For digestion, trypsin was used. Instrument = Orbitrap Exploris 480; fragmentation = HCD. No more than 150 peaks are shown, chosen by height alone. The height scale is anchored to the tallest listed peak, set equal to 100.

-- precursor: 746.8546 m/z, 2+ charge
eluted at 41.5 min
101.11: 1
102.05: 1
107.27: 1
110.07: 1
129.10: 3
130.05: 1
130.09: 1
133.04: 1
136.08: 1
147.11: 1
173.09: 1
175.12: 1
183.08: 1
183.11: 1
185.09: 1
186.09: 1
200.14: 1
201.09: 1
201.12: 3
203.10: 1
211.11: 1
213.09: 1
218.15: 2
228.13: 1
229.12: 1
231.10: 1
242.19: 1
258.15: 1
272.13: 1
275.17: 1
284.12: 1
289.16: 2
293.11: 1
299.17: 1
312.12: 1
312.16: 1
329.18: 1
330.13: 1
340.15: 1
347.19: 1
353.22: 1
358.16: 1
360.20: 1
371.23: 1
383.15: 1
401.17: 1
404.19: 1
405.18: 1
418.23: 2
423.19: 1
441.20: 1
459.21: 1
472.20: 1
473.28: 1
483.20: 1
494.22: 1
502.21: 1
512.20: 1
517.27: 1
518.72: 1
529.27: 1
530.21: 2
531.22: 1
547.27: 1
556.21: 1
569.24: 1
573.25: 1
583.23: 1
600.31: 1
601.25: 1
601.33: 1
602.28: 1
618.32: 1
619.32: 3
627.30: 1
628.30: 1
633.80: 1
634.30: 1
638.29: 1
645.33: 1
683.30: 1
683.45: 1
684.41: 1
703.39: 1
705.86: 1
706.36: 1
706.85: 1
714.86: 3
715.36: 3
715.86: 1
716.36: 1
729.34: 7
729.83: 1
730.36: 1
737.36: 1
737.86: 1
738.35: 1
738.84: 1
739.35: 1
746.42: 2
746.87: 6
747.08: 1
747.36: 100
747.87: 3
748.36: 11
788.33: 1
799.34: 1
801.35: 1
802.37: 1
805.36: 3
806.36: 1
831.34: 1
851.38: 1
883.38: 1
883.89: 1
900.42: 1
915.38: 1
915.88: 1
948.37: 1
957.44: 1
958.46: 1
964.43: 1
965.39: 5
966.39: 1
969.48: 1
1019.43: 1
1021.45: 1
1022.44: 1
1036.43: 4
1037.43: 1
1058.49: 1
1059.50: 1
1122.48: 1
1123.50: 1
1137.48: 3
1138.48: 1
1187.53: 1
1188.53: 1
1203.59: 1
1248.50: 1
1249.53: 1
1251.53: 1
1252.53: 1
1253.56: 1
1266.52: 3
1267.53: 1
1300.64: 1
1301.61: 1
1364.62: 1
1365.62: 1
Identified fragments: 175.12: y1; 638.29: y5; 801.35: y6; 964.43: y7; 1021.45: y8; 1122.48: y9; 1251.53: y10; 1364.62: y11; 242.19: b2; 371.23: b3; 529.27: b9++; 737.36: y6-CH4SO; 900.42: y7-CH4SO; 957.44: y8-CH4SO; 502.21: y8-H2O++; 1058.49: y9-CH4SO; 1187.53: y10-CH4SO; 353.22: b3-H2O; 101.11: a1; 714.86: prec-CH4SO++; 737.86: prec-H2O++; 738.35: prec-NH3++; 102.05: imm(E); 136.08: imm(Y); 715.36: prec-CH4SO++ 13C; 715.86: prec-CH4SO++ 13C2; 716.36: prec-CH4SO++ 13C3; 1059.50: y9-CH4SO 13C; 1188.53: y10-CH4SO 13C; 1252.53: y10 13C; 1365.62: y11 13C
Matches:
1. KLETGYYTTNM(ox)R: 0.90
Modifications: oxidation on M11
Molecular formula: C64H101N17O22S
Theoretical neutral mass: 1491.7028 Da
Mass error: -5.4 ppm
Share of listed intensity explained: 8%
Cleavages seen: 9 of 11
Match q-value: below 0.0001
Order not fixed by the main ion series: N10-M11
Likely also present: EVETAC(cam)C(cam)QLDNR (2+), giving 229.12: b2; 289.16: y2; 358.16: b3; 404.19: y3; 459.21: b4; 517.27: y4; 645.33: y5; 805.36: y6; 965.39: y7; 1036.43: y8; 1137.48: y9; 1266.52: y10